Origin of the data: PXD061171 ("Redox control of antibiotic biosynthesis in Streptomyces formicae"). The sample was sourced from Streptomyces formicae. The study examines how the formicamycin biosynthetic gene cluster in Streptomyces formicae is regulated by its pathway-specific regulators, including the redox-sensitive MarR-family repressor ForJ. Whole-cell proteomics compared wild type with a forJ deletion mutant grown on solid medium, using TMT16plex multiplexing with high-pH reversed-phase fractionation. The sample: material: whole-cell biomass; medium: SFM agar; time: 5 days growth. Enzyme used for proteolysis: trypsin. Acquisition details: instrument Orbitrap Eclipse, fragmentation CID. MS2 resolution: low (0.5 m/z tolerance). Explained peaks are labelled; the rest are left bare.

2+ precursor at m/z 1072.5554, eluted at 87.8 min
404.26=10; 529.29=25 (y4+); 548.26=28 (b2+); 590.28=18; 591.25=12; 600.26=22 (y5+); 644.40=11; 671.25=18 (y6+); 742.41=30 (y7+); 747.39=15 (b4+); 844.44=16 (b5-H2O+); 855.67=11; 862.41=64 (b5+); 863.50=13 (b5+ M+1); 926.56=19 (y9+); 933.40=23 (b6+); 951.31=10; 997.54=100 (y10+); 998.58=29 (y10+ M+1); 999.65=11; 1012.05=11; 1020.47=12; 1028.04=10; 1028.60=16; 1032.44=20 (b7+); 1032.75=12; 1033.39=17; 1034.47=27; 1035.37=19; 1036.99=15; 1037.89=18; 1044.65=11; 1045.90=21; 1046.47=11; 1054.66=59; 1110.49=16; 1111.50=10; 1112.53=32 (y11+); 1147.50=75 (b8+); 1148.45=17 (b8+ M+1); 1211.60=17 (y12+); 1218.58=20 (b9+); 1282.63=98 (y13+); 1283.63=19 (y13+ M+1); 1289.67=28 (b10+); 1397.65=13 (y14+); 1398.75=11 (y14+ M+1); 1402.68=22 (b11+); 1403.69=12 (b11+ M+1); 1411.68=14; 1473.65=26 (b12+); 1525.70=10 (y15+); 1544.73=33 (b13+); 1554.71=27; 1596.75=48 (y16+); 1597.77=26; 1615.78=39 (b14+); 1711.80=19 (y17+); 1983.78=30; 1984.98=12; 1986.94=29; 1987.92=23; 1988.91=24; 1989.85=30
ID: [+304.2071]-QDAQDAVDAALAAAPAWR
Confidence in the match: 0.99
Modifications: a TMTpro tag on the N-terminus
Precursor error: -0.9 ppm
Explained intensity: 62%
Cleavages seen: 14 of 17
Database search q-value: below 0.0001
Source protein: L-glutamate gamma-semialdehyde dehydrogenase (KY5_5680, A0A291QGL3)
Position in protein: 79-96
Taxon: Streptomyces formicae
Observed mass: 2143.096 Da
Order not fixed by the main ion series: P15-R18